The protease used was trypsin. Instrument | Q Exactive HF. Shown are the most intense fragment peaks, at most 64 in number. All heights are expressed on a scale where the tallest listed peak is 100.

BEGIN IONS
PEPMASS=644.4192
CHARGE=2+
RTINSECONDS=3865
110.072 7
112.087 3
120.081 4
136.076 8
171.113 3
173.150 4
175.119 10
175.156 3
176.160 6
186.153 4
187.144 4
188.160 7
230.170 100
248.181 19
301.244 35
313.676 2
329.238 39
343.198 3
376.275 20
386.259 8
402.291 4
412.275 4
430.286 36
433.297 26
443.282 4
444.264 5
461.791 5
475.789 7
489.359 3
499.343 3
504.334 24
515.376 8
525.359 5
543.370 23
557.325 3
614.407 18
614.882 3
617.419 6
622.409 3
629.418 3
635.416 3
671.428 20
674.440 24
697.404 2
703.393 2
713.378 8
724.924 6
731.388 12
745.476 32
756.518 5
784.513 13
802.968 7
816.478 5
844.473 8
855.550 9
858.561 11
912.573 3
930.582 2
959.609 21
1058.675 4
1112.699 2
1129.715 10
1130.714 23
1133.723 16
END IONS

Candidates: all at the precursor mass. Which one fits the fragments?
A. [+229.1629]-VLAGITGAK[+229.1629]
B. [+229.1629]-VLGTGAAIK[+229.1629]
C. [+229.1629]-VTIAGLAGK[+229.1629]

(C)

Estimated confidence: 99%
Peak assignments: whole tag = 230.17 | b1 = 329.24 | b2 = 430.29 | a1 = 301.24 | y6 = 745.48 | y2 = 433.30 | y3 = 504.33 | y5 = 674.44 | b3 = 543.37 | y8 = 959.61 | y1 = 376.28 | b5 = 671.43 | b4 = 614.41 | b6 = 784.51 | y7 = 858.56 | b7 = 855.55 | a3 = 515.38 | y4 = 617.42 | a6 = 756.52 | b3-H2O = 525.36 | b2-H2O = 412.28 | a2 = 402.29 | precursor-H2O²⁺ = 635.42 | internal-TIAG = 343.20 | b8 = 912.57 | internal-GL = 171.11